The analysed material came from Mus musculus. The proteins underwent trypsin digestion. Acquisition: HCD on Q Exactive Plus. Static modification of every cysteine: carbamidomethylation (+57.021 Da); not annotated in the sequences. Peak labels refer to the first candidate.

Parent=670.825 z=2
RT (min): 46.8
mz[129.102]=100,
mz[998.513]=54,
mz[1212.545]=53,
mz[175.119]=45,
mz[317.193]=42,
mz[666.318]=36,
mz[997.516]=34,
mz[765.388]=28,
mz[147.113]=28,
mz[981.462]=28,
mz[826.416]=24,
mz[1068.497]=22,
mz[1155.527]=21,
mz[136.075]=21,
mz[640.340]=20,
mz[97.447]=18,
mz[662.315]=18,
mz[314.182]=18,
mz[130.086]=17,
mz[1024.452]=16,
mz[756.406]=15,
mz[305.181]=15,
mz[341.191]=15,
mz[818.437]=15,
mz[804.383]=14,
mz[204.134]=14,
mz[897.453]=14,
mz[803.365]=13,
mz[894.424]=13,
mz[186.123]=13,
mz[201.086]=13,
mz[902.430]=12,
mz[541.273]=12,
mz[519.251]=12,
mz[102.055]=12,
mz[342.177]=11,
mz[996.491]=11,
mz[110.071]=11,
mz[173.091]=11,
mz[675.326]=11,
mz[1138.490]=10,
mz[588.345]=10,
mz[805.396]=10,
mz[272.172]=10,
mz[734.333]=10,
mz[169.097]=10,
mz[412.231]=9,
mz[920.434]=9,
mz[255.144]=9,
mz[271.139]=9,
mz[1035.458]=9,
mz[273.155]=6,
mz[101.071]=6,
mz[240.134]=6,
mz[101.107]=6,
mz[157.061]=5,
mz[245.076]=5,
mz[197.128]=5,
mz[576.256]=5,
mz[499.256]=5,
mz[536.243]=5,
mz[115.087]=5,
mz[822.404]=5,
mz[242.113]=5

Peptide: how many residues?
The peptide is 13 residues long.

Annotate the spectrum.
175.119 y1 +R | 317.193 y3 +AA | 519.251 y5 +SD | 666.318 y6 +F | 765.388 y7 +V | 894.424 y8 +E | 981.462 y9 +S | 1068.497 y10 +S | 1155.527 y11 +S | 1212.545 y12 +G | 186.123 b2 +KG | 273.155 b3 +S | 576.256 b6 +SSE | 675.326 b7 +V | 822.404 b8 +F | 1024.452 b10 +SD | 1138.490 y11-NH3 | 169.097 b2-NH3 | 255.144 b3-H2O | 342.177 b4-H2O | 804.383 b8-H2O | 101.107 a1 | 662.315 prec-NH3++ | 102.055 imm. E

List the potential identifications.
1. KGSSSEVFSDAAR (confidence 0.99)